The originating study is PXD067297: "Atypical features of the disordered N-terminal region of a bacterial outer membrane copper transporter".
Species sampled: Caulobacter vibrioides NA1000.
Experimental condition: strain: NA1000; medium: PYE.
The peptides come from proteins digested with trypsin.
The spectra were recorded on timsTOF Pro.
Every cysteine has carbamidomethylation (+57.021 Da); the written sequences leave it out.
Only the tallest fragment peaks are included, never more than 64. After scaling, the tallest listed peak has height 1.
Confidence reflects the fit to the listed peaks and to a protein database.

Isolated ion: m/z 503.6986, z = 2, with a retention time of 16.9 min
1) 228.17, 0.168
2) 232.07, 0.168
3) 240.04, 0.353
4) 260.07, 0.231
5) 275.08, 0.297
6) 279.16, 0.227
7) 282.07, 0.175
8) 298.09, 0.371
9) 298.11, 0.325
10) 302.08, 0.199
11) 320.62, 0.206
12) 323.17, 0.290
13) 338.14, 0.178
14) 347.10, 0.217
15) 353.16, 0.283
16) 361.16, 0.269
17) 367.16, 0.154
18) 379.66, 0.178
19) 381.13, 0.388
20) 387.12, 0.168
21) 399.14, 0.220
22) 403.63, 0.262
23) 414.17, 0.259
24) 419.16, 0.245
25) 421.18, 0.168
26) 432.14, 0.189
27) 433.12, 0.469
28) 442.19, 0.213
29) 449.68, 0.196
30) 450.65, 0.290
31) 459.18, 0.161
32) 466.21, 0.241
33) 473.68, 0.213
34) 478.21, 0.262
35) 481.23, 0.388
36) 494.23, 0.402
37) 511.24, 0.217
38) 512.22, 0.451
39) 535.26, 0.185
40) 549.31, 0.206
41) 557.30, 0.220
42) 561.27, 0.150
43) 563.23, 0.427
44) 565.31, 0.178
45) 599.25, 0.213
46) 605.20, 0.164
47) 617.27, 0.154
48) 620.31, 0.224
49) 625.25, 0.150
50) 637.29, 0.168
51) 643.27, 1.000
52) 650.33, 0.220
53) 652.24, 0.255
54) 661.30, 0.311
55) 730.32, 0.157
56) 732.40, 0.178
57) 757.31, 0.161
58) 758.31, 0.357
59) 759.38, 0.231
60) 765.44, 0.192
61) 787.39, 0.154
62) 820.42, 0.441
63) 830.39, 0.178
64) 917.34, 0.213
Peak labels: {"298.09": "b2", "399.14": "b3", "512.22": "b4", "643.27": "b5", "757.31": "b6", "917.34": "b7", "459.18": "b7++", "347.10": "y3-NH3", "381.13": "b3-H2O", "494.23": "b4-H2O", "625.25": "b5-H2O", "450.65": "b7-NH3++"}
Candidates:
* CHTIMNCA | high, 95%
Modifications: only the fixed ones
Elemental formula: C38H63N13O13S3
Matched intensity: 25%
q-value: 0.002
Organism: Caulobacter vibrioides